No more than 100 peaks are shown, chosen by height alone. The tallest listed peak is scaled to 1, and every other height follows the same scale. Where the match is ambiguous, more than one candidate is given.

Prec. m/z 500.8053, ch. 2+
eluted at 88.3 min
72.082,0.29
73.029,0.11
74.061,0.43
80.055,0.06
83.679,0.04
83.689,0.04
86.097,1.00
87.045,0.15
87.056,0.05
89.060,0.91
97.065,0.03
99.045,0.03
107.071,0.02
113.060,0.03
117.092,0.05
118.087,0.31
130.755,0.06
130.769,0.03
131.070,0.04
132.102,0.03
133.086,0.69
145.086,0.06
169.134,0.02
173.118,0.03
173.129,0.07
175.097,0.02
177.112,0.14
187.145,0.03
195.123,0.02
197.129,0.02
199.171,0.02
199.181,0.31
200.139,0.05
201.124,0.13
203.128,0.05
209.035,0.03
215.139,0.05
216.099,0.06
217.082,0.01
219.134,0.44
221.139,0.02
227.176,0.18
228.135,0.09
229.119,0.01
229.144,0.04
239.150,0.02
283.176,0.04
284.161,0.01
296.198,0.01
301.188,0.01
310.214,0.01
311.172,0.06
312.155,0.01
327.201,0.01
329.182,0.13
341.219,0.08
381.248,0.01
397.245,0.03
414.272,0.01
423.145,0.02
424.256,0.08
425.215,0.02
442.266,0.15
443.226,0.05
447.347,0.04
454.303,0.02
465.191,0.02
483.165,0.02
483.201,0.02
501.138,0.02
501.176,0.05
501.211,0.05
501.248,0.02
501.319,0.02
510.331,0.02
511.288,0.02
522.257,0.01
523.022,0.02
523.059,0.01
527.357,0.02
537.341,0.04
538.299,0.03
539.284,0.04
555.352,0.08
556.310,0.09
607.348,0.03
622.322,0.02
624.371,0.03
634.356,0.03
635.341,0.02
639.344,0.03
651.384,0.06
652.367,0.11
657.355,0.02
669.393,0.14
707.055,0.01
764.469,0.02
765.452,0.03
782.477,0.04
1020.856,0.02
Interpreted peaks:
ion	m/z
y1	118.087
y2	219.134
b2	227.176
b3	341.219
b4	442.266
b5	555.352
b6	669.393
b7	782.477
y2-H2O	201.124
b4-H2O	424.256
b5-H2O	537.341
b6-H2O	651.384
b6-NH3	652.367
b7-H2O	764.469
b7-NH3	765.452
a2	199.181
a4	414.272
a5	527.357
internal TL-CO	187.145
internal TL-H2O	197.129
internal LN-CO	200.139
internal TL	215.139
internal NT	216.099
internal LN	228.135
internal LNT-H2O	311.172
internal LNT	329.182
internal NTLN	443.226
imm(V)	72.082
imm(T)	74.061
imm(L/I)	86.097
imm(N)	87.056
Leading candidate: ILNTLNITV
Est. probability: 99%
Other contenders: none found
Modified residues: none
Precursor error: -0.4 ppm
Matched intensity: 54%
Backbone bonds with an ion: 7 of 8
From protein: Dolichyl-diphosphooligosaccharide--protein glycosyltransferase subunit STT3B (STT3B, Q8TCJ2)
Taxon: Homo sapiens
Residues whose order the peaks leave open: none

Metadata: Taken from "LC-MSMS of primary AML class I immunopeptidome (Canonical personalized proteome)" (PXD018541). The biological source of the sample is Homo sapiens. Sample details: material: leukemic blasts; clinical group: acute myeloid leukemia; extract: MHC class I peptides. A protease was not used on the sample before the peptides were measured. The instrument used was Q Exactive HF.